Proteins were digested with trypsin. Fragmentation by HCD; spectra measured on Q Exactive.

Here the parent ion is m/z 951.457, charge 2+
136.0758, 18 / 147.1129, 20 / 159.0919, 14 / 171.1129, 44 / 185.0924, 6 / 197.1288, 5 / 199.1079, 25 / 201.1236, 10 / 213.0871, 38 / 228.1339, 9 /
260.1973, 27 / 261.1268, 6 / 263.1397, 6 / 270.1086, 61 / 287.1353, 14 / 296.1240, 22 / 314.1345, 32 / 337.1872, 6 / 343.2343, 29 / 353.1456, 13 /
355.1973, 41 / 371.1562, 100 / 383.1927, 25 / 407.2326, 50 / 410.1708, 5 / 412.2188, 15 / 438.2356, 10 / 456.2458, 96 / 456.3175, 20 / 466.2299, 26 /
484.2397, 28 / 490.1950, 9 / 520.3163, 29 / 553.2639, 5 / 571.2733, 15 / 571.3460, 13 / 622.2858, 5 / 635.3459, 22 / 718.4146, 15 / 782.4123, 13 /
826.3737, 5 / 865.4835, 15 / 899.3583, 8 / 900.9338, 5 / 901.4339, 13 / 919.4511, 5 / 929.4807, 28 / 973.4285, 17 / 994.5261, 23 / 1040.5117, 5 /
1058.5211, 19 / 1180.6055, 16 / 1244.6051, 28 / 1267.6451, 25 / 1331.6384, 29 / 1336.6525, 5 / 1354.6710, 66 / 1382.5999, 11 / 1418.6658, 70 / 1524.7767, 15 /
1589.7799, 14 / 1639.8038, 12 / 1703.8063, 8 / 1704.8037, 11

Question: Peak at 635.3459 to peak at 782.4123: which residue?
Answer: The peaks are 147.0664 apart, matching phenylalanine (F) with residue mass 147.0684.

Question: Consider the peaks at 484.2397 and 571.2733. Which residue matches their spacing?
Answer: Peak-to-peak difference 87.0336; matches serine (S), residue mass 87.0320.

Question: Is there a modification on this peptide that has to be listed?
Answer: Yes. Modification list: oxidation on M14.

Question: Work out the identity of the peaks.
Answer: 147.11 y1 +K; 260.20 y2 +L; 407.23 y3 +M[+15.9949]; 520.32 y4 +I; 635.35 y5 +D; 782.41 y6 +F; 929.48 y7 +F; 1058.52 y8 +E; 1244.61 y9 +W; 1331.64 y10 +S; 1418.67 y11 +S; 1703.81 y14 +DGI; 900.93 y15 2+ +P; 199.11 b2 +TP; 314.13 b3 +D; 371.16 b4 +G; 484.24 b5 +I; 571.27 b6 +S; 973.43 b9 +SWE; 1382.60 b12 +FFD; 343.23 y3-CH4SO; 456.32 y4-CH4SO; 571.35 y5-CH4SO; 718.41 y6-CH4SO; 865.48 y7-CH4SO; 994.53 y8-CH4SO; 1040.51 y8-H2O; 1180.61 y9-CH4SO; 1267.65 y10-CH4SO; 1354.67 y11-CH4SO; 1524.78 y13-CH4SO; 1639.80 y14-CH4SO; 296.12 b3-H2O; 353.15 b4-H2O; 466.23 b5-H2O; 553.26 b6-H2O; 826.37 b8-H2O; 171.11 a2; 456.25 a5; 919.45 parent-CH4SO 2+; 185.09 internal-PD-CO; 201.12 internal-IS; 213.09 internal-PD; 261.13 internal-IM[+15.9949]; 270.11 internal-PDG; 383.19 internal-PDGI; 410.17 internal-FFD; 490.20 internal-SSWE; 159.09 imm. W; 1704.80 y14 iso1

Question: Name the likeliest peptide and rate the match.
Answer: TPDGISSWEFFDIM[+15.9949]LK
Match confidence: 99%